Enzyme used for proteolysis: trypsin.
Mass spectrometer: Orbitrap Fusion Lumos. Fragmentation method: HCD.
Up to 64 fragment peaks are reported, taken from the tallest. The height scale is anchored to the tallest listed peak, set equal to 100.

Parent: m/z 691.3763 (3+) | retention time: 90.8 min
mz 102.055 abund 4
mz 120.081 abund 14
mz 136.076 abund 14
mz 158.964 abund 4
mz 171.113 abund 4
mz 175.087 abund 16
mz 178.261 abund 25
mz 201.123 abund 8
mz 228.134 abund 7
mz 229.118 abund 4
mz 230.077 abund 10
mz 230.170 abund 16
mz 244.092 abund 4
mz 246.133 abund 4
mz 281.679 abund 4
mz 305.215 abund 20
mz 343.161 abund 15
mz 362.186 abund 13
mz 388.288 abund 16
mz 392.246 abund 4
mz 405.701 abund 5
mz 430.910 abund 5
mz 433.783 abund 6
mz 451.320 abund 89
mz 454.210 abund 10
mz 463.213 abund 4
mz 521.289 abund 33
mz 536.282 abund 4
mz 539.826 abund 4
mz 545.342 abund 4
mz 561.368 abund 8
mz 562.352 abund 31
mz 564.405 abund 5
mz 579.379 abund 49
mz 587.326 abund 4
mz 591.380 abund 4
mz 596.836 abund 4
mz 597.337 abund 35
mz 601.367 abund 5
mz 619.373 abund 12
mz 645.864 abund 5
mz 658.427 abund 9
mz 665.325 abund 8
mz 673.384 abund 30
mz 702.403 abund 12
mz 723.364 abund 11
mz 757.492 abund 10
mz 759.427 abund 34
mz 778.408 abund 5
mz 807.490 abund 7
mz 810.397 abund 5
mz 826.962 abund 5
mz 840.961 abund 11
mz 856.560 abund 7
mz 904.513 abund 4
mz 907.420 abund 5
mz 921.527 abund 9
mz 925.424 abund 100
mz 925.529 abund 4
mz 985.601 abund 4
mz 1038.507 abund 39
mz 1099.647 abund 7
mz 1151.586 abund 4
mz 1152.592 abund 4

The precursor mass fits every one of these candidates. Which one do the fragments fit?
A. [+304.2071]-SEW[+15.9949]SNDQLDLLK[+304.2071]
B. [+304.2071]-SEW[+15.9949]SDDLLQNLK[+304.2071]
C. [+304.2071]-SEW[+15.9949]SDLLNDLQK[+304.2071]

Selected: C, [+304.2071]-SEW[+15.9949]SDLLNDLQK[+304.2071]. In terms of matched b and y ions, the counts are 6 for A, 7 for B and 11 for C.

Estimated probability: 90%
Peak annotations: [(102.055, "immonium E"), (201.123, "int DL-CO"), (228.134, "int LN"), (229.118, "int DL"), (230.077, "int ND"), (281.679, "y2-NH3 2+"), (305.215, "intact tag"), (343.161, "int LND"), (392.246, "b1"), (451.320, "y1"), (521.289, "b2"), (561.368, "y2-H2O"), (562.352, "y2-NH3"), (579.379, "y2"), (723.364, "b3"), (807.490, "y4"), (810.397, "b4"), (904.513, "y5-NH3"), (907.420, "b5-H2O"), (921.527, "y5"), (925.424, "b5"), (1038.507, "b6"), (1151.586, "b7"), (1152.592, "b7 13C")]